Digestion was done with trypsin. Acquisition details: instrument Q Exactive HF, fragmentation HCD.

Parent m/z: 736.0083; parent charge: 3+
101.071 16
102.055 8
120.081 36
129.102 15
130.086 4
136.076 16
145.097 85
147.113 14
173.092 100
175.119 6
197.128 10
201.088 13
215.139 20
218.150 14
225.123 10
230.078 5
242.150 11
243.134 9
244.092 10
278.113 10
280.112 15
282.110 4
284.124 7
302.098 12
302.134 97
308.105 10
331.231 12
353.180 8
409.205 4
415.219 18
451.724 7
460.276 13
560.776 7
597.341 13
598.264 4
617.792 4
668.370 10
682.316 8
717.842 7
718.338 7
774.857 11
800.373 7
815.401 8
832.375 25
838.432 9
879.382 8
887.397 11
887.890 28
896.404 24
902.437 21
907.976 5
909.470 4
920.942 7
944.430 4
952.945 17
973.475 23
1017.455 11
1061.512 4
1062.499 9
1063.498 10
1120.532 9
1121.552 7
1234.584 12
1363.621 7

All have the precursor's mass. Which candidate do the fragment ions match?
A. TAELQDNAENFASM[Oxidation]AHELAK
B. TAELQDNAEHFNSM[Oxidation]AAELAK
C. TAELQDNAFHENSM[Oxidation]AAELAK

Pick A, TAELQDNAENFASM[Oxidation]AHELAK.

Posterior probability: 0.99
Ions assigned: y1 = 147.113, y2 = 218.150, y3 = 331.231, y4 = 460.276, y5 = 597.341, y6 = 668.370, y7 = 815.401, y8 = 902.437, y8^2 = 451.724, y9 = 973.475, y10 = 1120.532, y10^2 = 560.776, y11 = 1234.584, y11^2 = 617.792, y12 = 1363.621, y12^2 = 682.316, y13^2 = 717.842, y14^2 = 774.857, y15^2 = 832.375, y16^2 = 896.404, y17^2 = 952.945, y18^2 = 1017.455, b2 = 173.092, b3 = 302.134, b4 = 415.219, y1-18 = 129.102, y1-17 = 130.086, y9-64 = 909.470, y15-64^2 = 800.373, y16-18^2 = 887.397, y16-17^2 = 887.890, y17-64^2 = 920.942, y17-17^2 = 944.430, b3-18 = 284.124, a2 = 145.097, int. AE = 201.088, int. EL-28 = 215.139, int. EL-18 = 225.123, int. DN = 230.078, int. LQ = 242.150, int. EL = 243.134, int. QD = 244.092, Q immonium = 101.071, E immonium = 102.055, F immonium = 120.081, y13^2 iso1 = 718.338